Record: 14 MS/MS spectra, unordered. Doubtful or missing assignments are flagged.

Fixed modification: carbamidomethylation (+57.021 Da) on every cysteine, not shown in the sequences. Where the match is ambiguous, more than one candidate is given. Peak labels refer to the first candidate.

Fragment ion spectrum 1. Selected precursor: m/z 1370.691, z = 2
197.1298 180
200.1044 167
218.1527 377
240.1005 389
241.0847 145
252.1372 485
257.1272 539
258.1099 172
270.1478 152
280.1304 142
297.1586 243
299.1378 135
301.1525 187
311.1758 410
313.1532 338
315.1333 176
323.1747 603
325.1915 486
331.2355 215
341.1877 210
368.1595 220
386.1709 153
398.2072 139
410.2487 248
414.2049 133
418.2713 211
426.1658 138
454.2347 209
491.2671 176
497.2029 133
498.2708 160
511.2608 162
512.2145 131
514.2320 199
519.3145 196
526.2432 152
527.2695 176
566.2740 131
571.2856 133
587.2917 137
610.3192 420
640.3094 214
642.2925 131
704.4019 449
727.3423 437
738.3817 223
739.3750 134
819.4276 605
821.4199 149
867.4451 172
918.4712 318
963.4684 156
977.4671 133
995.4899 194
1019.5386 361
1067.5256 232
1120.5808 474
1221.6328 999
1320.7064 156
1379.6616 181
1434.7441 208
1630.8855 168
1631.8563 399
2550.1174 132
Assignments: none
First choice: none found
Measured neutral mass: 2739.367 Da

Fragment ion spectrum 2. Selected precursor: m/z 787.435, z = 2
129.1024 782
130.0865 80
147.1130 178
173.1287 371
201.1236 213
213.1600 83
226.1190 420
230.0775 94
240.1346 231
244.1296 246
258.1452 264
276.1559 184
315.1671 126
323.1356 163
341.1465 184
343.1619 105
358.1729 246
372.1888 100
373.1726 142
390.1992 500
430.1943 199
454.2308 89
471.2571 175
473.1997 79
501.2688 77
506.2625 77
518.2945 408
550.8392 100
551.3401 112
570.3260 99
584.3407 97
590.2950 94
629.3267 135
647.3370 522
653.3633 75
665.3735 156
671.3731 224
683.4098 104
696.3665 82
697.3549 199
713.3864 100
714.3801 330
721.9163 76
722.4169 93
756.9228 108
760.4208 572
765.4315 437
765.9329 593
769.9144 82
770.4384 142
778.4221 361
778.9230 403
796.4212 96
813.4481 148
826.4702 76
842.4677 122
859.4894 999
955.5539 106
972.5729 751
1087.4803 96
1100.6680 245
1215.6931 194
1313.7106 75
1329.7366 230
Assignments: none
First choice: unidentified
Measured neutral mass: 1572.855 Da

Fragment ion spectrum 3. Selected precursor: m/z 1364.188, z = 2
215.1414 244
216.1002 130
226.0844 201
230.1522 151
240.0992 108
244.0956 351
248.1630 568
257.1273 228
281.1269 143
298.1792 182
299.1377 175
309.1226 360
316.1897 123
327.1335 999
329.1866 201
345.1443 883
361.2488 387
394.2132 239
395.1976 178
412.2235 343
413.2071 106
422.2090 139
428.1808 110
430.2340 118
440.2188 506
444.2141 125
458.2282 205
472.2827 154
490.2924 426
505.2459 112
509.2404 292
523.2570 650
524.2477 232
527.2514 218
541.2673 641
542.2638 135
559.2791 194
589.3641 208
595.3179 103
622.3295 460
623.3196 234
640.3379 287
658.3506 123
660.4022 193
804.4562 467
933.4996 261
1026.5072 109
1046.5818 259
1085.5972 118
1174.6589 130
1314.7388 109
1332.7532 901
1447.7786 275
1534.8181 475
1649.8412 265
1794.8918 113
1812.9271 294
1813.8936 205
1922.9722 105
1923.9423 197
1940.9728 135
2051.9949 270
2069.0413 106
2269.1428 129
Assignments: 248.1630 -> y2 | 361.2488 -> y3 | 490.2924 -> y4 | 589.3641 -> y5 | 660.4022 -> y6 | 804.4562 -> y8 | 933.4996 -> y9 | 1046.5818 -> y10 | 1332.7532 -> y13 | 1447.7786 -> y14 | 1534.8181 -> y15 | 1649.8412 -> y16 | 1940.9728 -> y18 | 2069.0413 -> y19 | 2269.1428 -> y21 | 244.0956 -> b2 | 345.1443 -> b3 | 458.2282 -> b4 | 559.2791 -> b5 | 658.3506 -> b6 | 230.1522 -> y2-18 | 472.2827 -> y4-18 | 1314.7388 -> y13-18 | 1794.8918 -> y17-18 | 1923.9423 -> y18-17 | 2051.9949 -> y19-17 | 1026.5072 -> y19-17^2+ | 226.0844 -> b2-18 | 327.1335 -> b3-18 | 440.2188 -> b4-18 | 541.2673 -> b5-18 | 640.3379 -> b6-18 | 216.1002 -> a2 | 430.2340 -> a4 | 215.1414 -> int TI | 257.1273 -> int QQ | 298.1792 -> int TIT-18 | 316.1897 -> int TIT | 329.1866 -> int NTI | 542.2638 -> b5-18 isotope
First choice: ENTITVQQYDSN[Deamidated]GTKLEGSAVEITK via the M+1 peak
Assignment confidence: confident, 99%
Bonds covered: 18 of 24 | Measured neutral mass: 2726.361 Da (M+1 peak)

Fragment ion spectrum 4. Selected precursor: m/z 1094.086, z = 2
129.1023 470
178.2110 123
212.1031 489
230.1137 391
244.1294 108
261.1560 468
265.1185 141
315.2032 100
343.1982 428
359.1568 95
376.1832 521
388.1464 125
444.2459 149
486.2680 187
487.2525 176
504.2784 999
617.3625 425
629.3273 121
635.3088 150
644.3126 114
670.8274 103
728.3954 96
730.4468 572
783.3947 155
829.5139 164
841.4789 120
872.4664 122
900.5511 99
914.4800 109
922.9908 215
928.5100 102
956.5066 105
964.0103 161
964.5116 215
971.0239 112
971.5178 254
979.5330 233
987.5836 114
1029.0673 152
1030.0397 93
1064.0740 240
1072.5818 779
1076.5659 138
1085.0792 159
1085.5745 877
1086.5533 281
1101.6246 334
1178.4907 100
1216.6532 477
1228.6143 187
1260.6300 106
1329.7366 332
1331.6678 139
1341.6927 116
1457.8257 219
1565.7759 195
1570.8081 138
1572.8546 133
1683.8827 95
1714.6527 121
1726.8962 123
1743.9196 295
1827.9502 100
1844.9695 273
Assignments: 261.1560 -> y2 | 376.1832 -> y3 | 504.2784 -> y4 | 617.3625 -> y5 | 730.4468 -> y6 | 829.5139 -> y7 | 900.5511 -> y8 | 987.5836 -> y9 | 1101.6246 -> y10 | 1216.6532 -> y11 | 1329.7366 -> y12 | 1457.8257 -> y13 | 1572.8546 -> y14 | 1743.9196 -> y16 | 872.4664 -> y16^2+ | 1844.9695 -> y17 | 922.9908 -> y17^2+ | 979.5330 -> y18^2+ | 1029.0673 -> y19^2+ | 129.1023 -> y1-18 | 244.1294 -> y2-17 | 359.1568 -> y3-17 | 486.2680 -> y4-18 | 487.2525 -> y4-17 | 1726.8962 -> y16-17 | 1827.9502 -> y17-17 | 914.4800 -> y17-17^2+ | 971.0239 -> y18-17^2+ | 1085.0792 -> parent-17^2+ | 388.1464 -> int TGND | 971.5178 -> y18-17^2+ isotope | 1085.5745 -> parent-17^2+ isotope
First choice: [Acetyl]-SVLTGNDKIDNSAVLIKDNK via the M+1 peak
Assignment confidence: fairly confident, 90%
Bonds covered: 17 of 19 | Measured neutral mass: 2186.157 Da (M+1 peak)

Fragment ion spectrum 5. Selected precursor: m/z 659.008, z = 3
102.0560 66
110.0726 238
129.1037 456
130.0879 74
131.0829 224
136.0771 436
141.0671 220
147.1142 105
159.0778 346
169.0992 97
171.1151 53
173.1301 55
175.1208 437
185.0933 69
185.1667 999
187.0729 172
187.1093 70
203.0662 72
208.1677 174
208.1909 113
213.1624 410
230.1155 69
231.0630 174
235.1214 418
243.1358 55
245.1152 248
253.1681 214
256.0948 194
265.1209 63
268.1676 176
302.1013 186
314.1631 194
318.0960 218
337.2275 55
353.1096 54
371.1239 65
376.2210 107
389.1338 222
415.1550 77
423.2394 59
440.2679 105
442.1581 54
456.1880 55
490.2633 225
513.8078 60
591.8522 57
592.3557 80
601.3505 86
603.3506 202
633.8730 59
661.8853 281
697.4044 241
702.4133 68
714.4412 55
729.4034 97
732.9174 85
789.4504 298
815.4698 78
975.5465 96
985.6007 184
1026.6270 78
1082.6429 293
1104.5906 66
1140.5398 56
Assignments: none
First choice: no peptide assigned
Measured neutral mass: 1974.002 Da

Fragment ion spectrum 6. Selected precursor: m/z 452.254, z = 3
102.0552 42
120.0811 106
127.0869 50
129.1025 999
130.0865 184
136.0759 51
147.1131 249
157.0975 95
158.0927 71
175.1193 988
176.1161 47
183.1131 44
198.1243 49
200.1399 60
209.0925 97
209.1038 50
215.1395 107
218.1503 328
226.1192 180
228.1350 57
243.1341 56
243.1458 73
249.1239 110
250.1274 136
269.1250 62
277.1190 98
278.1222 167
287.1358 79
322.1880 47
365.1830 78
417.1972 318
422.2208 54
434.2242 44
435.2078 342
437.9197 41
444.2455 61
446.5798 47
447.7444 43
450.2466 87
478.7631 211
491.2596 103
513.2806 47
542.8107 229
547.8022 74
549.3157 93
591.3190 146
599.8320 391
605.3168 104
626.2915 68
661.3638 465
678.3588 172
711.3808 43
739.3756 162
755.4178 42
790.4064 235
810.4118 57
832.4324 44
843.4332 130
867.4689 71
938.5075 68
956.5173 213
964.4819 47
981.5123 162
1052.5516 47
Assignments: 147.1131 -> y1 | 218.1503 -> y2 | 444.2455 -> y4 | 843.4332 -> y7 | 422.2208 -> y7^2+ | 956.5173 -> y8 | 478.7631 -> y8^2+ | 542.8107 -> y9^2+ | 599.8320 -> y10^2+ | 129.1025 -> y1-18 | 130.0865 -> y1-17 | 200.1399 -> y2-18 | 938.5075 -> y8-18 | 591.3190 -> y10-17^2+ | 513.2806 -> int IERN | 102.0552 -> immonium E
First choice: [Acetyl]-INKIERNPEAK via the M+1 peak
Assignment confidence: fairly confident, 90%
Bonds covered: 7 of 10 | Measured neutral mass: 1353.740 Da (M+1 peak)

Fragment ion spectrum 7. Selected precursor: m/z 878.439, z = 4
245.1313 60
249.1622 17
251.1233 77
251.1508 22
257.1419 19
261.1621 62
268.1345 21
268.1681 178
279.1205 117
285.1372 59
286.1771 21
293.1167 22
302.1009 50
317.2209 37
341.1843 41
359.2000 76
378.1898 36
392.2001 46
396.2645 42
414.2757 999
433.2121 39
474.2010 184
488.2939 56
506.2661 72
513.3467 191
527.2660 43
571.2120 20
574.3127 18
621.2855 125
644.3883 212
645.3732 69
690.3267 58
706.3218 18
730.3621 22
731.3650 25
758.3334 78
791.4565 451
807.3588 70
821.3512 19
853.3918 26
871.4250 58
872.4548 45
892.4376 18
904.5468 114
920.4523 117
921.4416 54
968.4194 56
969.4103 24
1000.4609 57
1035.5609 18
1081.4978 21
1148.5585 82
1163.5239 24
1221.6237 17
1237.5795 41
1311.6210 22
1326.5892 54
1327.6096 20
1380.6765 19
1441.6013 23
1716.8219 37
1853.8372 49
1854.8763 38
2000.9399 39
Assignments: 317.2209 -> y3 | 414.2757 -> y4 | 513.3467 -> y5 | 644.3883 -> y6 | 791.4565 -> y7 | 904.5468 -> y8 | 359.2000 -> b3 | 506.2661 -> b4 | 621.2855 -> b5 | 807.3588 -> b7 | 920.4523 -> b8 | 1148.5585 -> b10 | 1311.6210 -> b11 | 1716.8219 -> b14 | 2000.9399 -> b16 | 1237.5795 -> b20^2+ | 396.2645 -> y4-18 | 341.1843 -> b3-18 | 892.4376 -> a8 | 245.1313 -> int FP | 251.1233 -> int FM-28 | 251.1508 -> int IH | 257.1419 -> int HF-28 | 261.1621 -> int IF | 268.1681 -> int PVA | 279.1205 -> int FM | 285.1372 -> int HF | 293.1167 -> int YE | 302.1009 -> int N[Deamidated]GE | 378.1898 -> int FMV | 392.2001 -> int FPF | 474.2010 -> int PFND | 527.2660 -> int EIHF | 571.2120 -> int DYYE | 921.4416 -> b8 isotope
First choice: TKEFN[Deamidated]GEIIDYYEIHFPFNDMIFMVPVAK via the M+2 peak
Assignment confidence: fairly confident, 95%
Bonds covered: 16 of 28 | Measured neutral mass: 3509.727 Da (M+2 peak)

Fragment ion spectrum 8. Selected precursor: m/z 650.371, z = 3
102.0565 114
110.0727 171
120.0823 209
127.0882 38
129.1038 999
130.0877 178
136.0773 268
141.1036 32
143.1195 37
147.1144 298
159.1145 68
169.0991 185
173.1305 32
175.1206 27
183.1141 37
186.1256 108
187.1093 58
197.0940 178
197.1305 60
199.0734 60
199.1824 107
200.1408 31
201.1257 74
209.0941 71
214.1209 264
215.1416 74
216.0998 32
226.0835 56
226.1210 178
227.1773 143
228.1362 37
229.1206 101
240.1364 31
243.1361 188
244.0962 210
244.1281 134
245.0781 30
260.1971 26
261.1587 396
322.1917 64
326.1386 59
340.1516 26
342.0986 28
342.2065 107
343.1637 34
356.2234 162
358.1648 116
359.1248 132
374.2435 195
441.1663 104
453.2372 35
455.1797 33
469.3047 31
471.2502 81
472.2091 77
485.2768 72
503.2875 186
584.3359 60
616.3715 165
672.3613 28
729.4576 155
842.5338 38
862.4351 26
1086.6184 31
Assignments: none
First choice: no confident match
Measured neutral mass: 1948.091 Da

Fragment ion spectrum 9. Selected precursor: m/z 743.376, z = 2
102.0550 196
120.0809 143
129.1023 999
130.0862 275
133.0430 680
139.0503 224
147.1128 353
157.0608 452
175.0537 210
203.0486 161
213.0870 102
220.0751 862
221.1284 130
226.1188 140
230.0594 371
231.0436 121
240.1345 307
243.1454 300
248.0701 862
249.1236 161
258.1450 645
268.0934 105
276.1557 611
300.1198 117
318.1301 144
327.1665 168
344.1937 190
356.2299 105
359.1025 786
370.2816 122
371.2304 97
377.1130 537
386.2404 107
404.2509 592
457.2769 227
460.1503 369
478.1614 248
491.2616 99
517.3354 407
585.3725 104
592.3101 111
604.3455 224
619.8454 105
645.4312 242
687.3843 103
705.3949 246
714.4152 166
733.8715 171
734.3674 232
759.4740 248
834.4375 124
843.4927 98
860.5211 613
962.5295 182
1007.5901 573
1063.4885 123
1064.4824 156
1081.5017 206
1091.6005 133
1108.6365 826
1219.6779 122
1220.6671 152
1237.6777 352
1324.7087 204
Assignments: 147.1128 -> y1 | 276.1557 -> y2 | 404.2509 -> y3 | 517.3354 -> y4 | 645.4312 -> y5 | 759.4740 -> y6 | 860.5211 -> y7 | 1007.5901 -> y8 | 1108.6365 -> y9 | 1237.6777 -> y10 | 1324.7087 -> y11 | 248.0701 -> b2 | 377.1130 -> b3 | 478.1614 -> b4 | 1081.5017 -> b9 | 129.1023 -> y1-18 | 130.0862 -> y1-17 | 258.1450 -> y2-18 | 386.2404 -> y3-18 | 843.4927 -> y7-17 | 1219.6779 -> y10-18 | 230.0594 -> b2-18 | 359.1025 -> b3-18 | 460.1503 -> b4-18 | 1063.4885 -> b9-18 | 1064.4824 -> b9-17 | 133.0430 -> a1 | 220.0751 -> a2 | 733.8715 -> parent-18^2+ | 734.3674 -> parent-17^2+ | 221.1284 -> int TF-28 | 243.1454 -> int NK | 249.1236 -> int TF | 300.1198 -> int SET-18 | 318.1301 -> int SET | 344.1937 -> int TNK | 356.2299 -> int NKL | 370.2816 -> int KLK | 371.2304 -> int LKE | 457.2769 -> int TNKL | 491.2616 -> int FTNK | 102.0550 -> immonium E | 120.0809 -> immonium F | 1220.6671 -> y10-18 isotope
First choice: CSETFTNKLKEK via the M+1 peak
Assignment confidence: confident, 99%
Bonds covered: 11 of 11 | Measured neutral mass: 1484.737 Da (M+1 peak)

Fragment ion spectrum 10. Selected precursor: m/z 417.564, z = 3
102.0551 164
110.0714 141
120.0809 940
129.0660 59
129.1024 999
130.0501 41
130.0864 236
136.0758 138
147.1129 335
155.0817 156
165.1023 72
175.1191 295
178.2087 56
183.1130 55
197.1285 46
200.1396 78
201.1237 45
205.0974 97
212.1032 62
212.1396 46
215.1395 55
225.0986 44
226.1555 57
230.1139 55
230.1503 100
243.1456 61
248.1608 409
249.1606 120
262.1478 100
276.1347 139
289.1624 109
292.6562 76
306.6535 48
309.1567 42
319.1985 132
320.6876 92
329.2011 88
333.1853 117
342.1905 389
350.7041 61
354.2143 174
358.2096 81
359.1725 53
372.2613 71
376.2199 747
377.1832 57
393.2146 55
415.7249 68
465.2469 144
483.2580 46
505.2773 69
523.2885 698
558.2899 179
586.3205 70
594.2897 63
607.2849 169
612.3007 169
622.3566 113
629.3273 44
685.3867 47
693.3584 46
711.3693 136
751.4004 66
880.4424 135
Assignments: none
First choice: no peptide assigned
Measured neutral mass: 1249.670 Da

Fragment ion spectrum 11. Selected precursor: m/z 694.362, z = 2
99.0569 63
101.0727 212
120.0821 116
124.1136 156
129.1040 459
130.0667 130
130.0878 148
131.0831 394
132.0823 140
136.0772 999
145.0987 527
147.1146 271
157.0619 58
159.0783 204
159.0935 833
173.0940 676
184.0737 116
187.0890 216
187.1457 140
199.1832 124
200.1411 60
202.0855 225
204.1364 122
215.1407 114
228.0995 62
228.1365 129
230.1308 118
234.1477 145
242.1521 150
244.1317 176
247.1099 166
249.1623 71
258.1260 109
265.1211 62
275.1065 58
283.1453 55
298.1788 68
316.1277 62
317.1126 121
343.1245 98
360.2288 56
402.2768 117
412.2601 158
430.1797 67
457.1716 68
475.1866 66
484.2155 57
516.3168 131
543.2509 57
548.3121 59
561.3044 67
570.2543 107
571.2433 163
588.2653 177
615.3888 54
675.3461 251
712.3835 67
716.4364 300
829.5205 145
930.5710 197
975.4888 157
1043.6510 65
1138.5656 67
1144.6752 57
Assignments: none
First choice: unidentified
Measured neutral mass: 1386.709 Da

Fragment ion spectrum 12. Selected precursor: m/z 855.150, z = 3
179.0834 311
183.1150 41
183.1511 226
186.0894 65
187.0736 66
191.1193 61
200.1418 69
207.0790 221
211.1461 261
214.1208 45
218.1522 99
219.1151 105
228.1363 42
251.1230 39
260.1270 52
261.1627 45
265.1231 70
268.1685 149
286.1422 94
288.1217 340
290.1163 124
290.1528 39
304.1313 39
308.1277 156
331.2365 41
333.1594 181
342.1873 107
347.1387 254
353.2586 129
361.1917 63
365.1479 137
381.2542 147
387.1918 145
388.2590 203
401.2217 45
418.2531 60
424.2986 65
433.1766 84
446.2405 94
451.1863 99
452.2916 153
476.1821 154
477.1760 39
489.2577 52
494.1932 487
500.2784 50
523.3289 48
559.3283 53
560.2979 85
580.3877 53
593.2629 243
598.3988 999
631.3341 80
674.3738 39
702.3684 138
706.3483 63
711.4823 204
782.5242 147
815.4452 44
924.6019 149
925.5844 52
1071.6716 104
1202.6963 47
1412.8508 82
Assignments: none
First choice: none found
Measured neutral mass: 2562.428 Da

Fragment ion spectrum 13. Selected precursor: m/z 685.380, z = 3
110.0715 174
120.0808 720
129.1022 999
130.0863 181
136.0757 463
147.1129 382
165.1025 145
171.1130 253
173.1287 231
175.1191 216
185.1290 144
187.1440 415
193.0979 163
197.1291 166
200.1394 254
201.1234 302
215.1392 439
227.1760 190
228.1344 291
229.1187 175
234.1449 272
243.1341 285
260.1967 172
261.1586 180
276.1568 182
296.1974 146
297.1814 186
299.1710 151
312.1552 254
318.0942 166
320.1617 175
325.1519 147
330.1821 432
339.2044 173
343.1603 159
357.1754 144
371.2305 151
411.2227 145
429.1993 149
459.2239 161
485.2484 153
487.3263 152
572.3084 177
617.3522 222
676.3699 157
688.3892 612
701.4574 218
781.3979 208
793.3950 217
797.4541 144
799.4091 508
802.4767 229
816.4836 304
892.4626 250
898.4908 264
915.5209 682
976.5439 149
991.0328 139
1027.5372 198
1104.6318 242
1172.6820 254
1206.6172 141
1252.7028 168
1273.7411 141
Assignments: none
First choice: no peptide assigned
Measured neutral mass: 2053.118 Da

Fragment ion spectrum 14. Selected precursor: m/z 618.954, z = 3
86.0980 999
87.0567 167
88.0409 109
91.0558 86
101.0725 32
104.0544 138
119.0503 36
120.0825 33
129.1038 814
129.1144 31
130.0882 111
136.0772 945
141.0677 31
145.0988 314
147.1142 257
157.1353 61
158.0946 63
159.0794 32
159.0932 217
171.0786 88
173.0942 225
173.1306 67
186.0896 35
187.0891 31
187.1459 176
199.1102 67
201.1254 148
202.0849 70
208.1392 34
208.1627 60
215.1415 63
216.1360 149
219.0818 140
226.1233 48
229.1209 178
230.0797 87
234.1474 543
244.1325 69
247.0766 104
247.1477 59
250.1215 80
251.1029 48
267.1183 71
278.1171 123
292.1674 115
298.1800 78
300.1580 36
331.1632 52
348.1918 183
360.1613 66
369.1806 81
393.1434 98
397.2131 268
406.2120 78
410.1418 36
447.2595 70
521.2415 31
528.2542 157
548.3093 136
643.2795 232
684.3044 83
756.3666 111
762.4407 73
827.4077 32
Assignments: none
First choice: unassigned
Measured neutral mass: 1853.840 Da

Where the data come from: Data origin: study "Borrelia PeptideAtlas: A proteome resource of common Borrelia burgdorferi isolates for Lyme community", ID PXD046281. Source species: Borreliella burgdorferi. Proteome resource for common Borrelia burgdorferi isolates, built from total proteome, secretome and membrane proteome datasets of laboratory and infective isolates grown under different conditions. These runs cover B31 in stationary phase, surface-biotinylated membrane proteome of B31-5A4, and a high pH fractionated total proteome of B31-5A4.